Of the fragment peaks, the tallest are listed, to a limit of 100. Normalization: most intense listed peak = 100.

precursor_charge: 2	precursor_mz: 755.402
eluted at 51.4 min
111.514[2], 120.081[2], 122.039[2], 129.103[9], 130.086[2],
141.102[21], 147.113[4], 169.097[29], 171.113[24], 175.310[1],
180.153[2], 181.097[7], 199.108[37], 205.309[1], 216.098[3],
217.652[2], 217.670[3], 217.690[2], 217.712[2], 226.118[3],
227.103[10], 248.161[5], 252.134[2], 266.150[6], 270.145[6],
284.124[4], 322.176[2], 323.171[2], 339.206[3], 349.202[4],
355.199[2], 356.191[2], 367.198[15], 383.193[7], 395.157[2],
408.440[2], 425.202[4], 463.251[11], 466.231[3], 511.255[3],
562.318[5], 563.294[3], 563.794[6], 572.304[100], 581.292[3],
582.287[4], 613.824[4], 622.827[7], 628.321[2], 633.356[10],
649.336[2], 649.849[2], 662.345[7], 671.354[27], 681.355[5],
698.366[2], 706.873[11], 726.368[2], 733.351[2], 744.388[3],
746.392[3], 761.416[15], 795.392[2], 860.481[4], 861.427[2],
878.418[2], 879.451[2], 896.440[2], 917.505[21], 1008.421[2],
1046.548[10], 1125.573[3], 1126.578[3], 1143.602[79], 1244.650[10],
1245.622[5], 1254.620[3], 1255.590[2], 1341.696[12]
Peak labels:
ion	m/z
y1-H2O	129.103
y1-NH3	130.086
a2	141.102
y1	147.113
b2	169.097
int. AV	171.113
int. PT-H2O	181.097
int. PT	199.108
int. NT	216.098
int. PE	227.103
y2	248.161
int. APT-H2O	252.134
b3	266.150
int. APT	270.145
int. PEG	284.124
int. GVQA	356.191
b4	367.198
int. PEGV	383.193
int. PTPE	425.202
y4	463.251
int. PEGVQ	511.255
y5	562.318
y11-H2O^2+	563.294
y11-NH3^2+	563.794
y11^2+	572.304
int. PTPEGV	581.292
int. PEGVQA	582.287
y12-H2O^2+	613.824
y12^2+	622.827
y6	633.356
y13-H2O^2+	662.345
y13^2+	671.354
y14-NH3^2+	698.366
y14^2+	706.873
y7-NH3	744.388
precursor-H2O^2+	746.392
y7	761.416
y8	860.481
y9	917.505
y10	1046.548
y11-NH3	1126.578
y11	1143.602
y12	1244.650
b13-NH3	1245.622
y13	1341.696
Top hit: PAPTPEGVQAVNTTK - 99%
Calculated mass: 1508.7835 Da
Intensity explained: 88%
From protein: Treacle protein (Tcof1, O08784)

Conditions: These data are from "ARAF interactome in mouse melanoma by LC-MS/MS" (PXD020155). The sample was sourced from Mus musculus. Proteins were proteolysed with trypsin. Instrument and fragmentation method: Q Exactive HF-X, HCD.